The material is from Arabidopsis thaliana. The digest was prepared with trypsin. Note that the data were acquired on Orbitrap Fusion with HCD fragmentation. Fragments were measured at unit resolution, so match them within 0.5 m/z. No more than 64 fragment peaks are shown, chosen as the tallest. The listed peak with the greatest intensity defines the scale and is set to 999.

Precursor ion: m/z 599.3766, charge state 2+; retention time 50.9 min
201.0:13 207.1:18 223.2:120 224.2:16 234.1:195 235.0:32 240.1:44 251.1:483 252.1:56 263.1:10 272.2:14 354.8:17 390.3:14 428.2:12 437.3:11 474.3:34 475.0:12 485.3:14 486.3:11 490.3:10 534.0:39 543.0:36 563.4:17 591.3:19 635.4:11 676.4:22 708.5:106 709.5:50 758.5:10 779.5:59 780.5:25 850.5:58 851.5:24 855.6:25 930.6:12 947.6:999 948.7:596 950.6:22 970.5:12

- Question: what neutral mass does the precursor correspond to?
  Neutral mass: 1196.739 Da; formula: (m/z − 1.00728) × 2.

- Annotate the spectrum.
  223.2,a2
234.1,b2-NH3
251.1,b2
272.2,y2
474.3,y9^2
543.0,y10^2
708.5,y6
709.5,y6+i
779.5,y7
780.5,y7+i
850.5,y8
851.5,y8+i
947.6,y9
948.7,y9+i

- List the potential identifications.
  * LHPAAPLLLPR, probability 95%

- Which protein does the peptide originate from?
  Cytochrome P450 71B23 (CYP71B23, Q9LTM0), residues 365 to 375 (not unique: other genes encoding it, 32).